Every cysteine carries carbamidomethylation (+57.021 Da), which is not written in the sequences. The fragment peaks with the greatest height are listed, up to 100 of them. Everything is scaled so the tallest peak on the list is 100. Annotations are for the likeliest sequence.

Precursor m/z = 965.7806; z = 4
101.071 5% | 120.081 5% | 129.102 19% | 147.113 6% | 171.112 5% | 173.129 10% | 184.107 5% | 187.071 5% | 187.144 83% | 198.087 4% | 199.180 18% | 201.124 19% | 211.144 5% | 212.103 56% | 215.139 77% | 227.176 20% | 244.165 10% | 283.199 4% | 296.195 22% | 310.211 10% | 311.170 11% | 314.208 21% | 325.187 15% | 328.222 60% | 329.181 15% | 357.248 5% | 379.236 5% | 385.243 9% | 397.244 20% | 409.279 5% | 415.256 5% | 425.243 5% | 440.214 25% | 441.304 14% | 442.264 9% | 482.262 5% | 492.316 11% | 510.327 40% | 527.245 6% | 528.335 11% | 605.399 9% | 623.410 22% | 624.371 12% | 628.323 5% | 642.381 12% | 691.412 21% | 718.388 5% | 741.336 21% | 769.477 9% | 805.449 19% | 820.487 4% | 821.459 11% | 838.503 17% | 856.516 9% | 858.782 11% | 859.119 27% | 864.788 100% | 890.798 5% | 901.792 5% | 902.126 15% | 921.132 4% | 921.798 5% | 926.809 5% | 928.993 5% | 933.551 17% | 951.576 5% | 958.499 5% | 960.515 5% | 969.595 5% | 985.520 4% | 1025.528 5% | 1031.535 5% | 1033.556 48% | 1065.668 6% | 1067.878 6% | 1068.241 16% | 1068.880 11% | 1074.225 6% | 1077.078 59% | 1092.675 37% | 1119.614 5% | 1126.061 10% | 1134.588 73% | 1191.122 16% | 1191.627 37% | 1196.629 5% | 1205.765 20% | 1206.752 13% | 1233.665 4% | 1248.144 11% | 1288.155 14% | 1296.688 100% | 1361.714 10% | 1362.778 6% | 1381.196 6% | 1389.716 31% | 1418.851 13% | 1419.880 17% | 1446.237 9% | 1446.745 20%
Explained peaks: 101.071 -> Imm-Q; 120.081 -> Imm-F; 129.102 -> y1-H2O; 147.113 -> y1; 171.112 -> int(LG); 173.129 -> int(LS-CO); 184.107 -> int(PN-CO); 187.071 -> int(GE); 187.144 -> a2; 199.180 -> int(IL-CO); 201.124 -> int(LS); 211.144 -> int(PL); 212.103 -> int(PN); 215.139 -> b2; 227.176 -> int(IL); 296.195 -> int(LLS-H2O); 310.211 -> b3-H2O; 311.170 -> int(SIQ-H2O); 314.208 -> int(LLS); 325.187 -> int(PNI); 328.222 -> b3; 329.181 -> int(SIQ); 440.214 -> int(PNID); 441.304 -> b4; 442.264 -> int(LSIQ); 510.327 -> b5-H2O; 527.245 -> int(PNIDS); 528.335 -> b5; 623.410 -> b6-H2O; 691.412 -> y6; 718.388 -> y19+++; 769.477 -> b7; 805.449 -> y7; 838.503 -> b8-H2O; 856.516 -> b8; 864.788 -> y23+++; 926.809 -> y25+++; 933.551 -> y8; 951.576 -> b9-H2O; 969.595 -> b9; 1033.556 -> y18++; 1065.668 -> b10-NH3; 1077.078 -> y19++; 1119.614 -> y9; 1126.061 -> y20-NH3++; 1134.588 -> y20++; 1191.122 -> y21++; 1191.627 -> y21++ isotope; 1248.144 -> y22++; 1288.155 -> y23-NH3++; 1296.688 -> y23++; 1381.196 -> y25-NH3++; 1389.716 -> y25++; 1446.237 -> y26++; 1446.745 -> y26++ isotope
Call: TILLSIQSLLGEPNIDSPLNTHAAELWKNPTAFKK
Confidence: 0.99
PTMs: none
Elemental formula: C176H283N45O52
Calculated mass: 3859.0884 Da
Error: +1.3 ppm
Matched intensity: 75%
Backbone bonds with an ion: 19 of 34
Source protein: Ubiquitin-conjugating enzyme E2 C (UBE2C, O00762)
Location: 130-164
Taxon: Homo sapiens
Stretches of unproven order: T1-I2, I6-Q7, G11-E12, P18-L26, P30-K34

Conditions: Sampled organism(s): Homo sapiens. Sample conditions: material: UPS1 protein standard spike-in; dose: 600 fmol UPS1; method: Q Exactive shotgun LC-MS/MS. Peptides were produced with trypsin as the protease. Fragmentation was done with HCD.